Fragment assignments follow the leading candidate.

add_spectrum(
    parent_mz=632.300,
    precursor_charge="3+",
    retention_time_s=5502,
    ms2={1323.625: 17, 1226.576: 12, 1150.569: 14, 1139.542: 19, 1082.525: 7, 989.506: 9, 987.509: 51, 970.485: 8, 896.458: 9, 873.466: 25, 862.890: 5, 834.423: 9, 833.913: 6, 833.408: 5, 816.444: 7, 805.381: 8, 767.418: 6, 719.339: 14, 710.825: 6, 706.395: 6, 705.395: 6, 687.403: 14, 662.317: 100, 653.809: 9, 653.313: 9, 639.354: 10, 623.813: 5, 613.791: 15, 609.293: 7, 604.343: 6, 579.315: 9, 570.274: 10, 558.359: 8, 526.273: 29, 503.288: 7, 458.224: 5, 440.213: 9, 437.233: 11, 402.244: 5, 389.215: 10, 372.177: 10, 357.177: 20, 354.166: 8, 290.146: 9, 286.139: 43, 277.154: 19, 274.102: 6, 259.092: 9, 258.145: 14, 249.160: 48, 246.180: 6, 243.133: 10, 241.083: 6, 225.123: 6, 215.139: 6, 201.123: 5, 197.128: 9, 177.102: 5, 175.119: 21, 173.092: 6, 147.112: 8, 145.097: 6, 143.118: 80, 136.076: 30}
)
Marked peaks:
175.12 → y1
290.15 → y2
389.22 → y3
526.27 → y4
639.35 → y5
767.42 → y6
896.46 → y7
1082.53 → y9
1139.54 → y10
570.27 → y10 2+
1226.58 → y11
613.79 → y11 2+
1323.63 → y12
662.32 → y12 2+
719.34 → y13 2+
805.38 → y15 2+
862.89 → y16 2+
286.14 → b2
357.18 → b3
458.22 → b4
653.31 → y12-H2O 2+
653.81 → y12-NH3 2+
710.83 → y13-NH3 2+
440.21 → b4-H2O
143.12 → a1
258.15 → a2
145.10 → internal AT-CO
173.09 → internal AT
241.08 → internal EE-H2O
259.09 → internal EE
Plausible peptides:
1. (+57.02)-LDATNPSGGEEQIHVDR | 80%

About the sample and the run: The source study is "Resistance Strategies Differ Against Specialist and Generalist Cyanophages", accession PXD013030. Conditions of this sample: organism: Synechococcus; treatment: uninfected. Cleaved with trypsin. MS instrument: Q Exactive | fragmentation: HCD.